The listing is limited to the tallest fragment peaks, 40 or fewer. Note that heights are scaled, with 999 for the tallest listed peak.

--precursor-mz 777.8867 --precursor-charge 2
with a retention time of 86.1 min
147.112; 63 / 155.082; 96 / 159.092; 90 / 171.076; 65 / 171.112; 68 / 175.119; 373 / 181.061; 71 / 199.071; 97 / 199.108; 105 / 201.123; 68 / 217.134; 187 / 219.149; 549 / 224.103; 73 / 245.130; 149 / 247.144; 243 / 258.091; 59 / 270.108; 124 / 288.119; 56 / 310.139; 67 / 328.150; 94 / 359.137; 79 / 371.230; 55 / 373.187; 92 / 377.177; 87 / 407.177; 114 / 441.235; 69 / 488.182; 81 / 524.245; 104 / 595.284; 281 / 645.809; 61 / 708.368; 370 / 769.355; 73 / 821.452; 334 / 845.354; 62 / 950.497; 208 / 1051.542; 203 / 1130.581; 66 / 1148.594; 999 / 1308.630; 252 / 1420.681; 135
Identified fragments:
* 175.12 = y1 +R
* 377.18 = y3 +SD
* 524.25 = y4 +F
* 595.28 = y5 +A
* 708.37 = y6 +I
* 821.45 = y7 +I
* 950.50 = y8 +E
* 1051.54 = y9 +T
* 1148.59 = y10 +P
* 1308.63 = y11 +C(cam)
* 247.14 = b2 +FV
* 407.18 = b3 +C(cam)
* 1130.58 = y10-H2O
* 645.81 = y11-H2O^2
* 219.15 = a2
* 171.11 = internal-PT-CO
* 199.11 = internal-PT
* 258.09 = internal-C(cam)P
* 310.14 = internal-PTE-H2O
* 328.15 = internal-PTE
* 359.14 = internal-C(cam)PT
* 441.24 = internal-PTEI
* 488.18 = internal-C(cam)PTE
ID: FVC(cam)PTEIIAFSDR
Chance of being right: 0.99
Runners-up: nothing close
Modified residues: carbamidomethylation on C3 | Molecular formula: C70H107N17O21S | Error: +2.6 ppm | Bond coverage: 10 of 12 | Measured neutral mass: 1553.759 Da

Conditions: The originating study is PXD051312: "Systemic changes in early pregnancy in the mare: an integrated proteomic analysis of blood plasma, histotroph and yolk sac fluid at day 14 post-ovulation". Species: Equus caballus. The study examines systemic proteome changes in early equine pregnancy by comparing blood plasma from pregnant and non-pregnant Thoroughbred mares at day 14 after ovulation. Plasma results were aligned with proteomes of uterine fluid (histotroph) and conceptus yolk sac fluid from 14-day pregnant mares. The proteins underwent trypsin digestion. Fragment ions were generated by HCD.